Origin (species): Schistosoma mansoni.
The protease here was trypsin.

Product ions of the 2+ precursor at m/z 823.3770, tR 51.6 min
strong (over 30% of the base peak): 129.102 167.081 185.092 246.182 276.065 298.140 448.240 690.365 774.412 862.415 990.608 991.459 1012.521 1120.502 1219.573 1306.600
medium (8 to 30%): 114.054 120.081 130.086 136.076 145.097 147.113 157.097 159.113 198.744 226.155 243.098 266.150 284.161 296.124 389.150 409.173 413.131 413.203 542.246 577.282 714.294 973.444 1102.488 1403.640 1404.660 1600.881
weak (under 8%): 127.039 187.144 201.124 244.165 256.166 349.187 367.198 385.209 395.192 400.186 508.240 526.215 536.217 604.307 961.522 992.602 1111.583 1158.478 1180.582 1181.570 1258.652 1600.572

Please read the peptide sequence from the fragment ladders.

From precursor m/z 823.3770 and charge 2+, the neutral mass comes to 1644.739 Da.

y series, C-terminal residue first, counted from water plus a proton (19.018):
y1 147.113: +128.095 = K
y2 246.182: +99.069 = V
y4 448.240: +202.058 = maybe A + M, or D + S; order not shown
y5 577.282: +129.042 = E
y6 690.365: +113.083 = L/I
y8 862.415: +172.050 = maybe D + G; order not shown
y9 991.459: +129.044 = E
y10 1120.502: +129.043 = E
y11 1219.573: +99.071 = V
y12 1306.600: +87.027 = S
y13 1403.640: +97.040 = P
Subtract the last y ion from the whole peptide (MH+): 242.11 = maybe E + L/I, or N + Q; order not shown

Take a proton (1.007) as the start and read the b series from the N-terminus:
b1 114.054: +113.047 = A with the terminal +42.01
b2 243.098: +129.044 = E

Together the steps give (ac)-AEPSVEE<172.050>LE<202.058>VK, with each open stretch written as its mass. L is written for L/I.

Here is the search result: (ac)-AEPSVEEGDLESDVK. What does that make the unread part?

172.050 Da is GD, whose residues add up to 172.048.
202.058 Da is SD, whose residues add up to 202.059.
Its calculated mass is 1644.737 Da, and the precursor gives 1644.739.

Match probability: 99%
What each peak is: 1120.502: y10+; 991.459: y9+; 862.415: y8+; 185.092: internal PS; 1306.600: y12+; 167.081: internal PS-H2O; 1219.573: y11+; 246.182: y2+; 448.240: y4+; 690.365: y6+; 129.102: y1-H2O+; 266.150: internal PSV-H2O; 147.113: y1+; 1102.488: y10-H2O+; 413.203: internal EPSV; 157.097: internal PS-CO; 243.098: b2+; 114.054: b1+; 409.173: b4-H2O+; 1403.640: y13+; 577.282: y5+; 284.161: internal PSV; 130.086: y1-NH3+; 973.444: y9-H2O+; 542.246: internal PSVEE; 508.240: b5-H2O+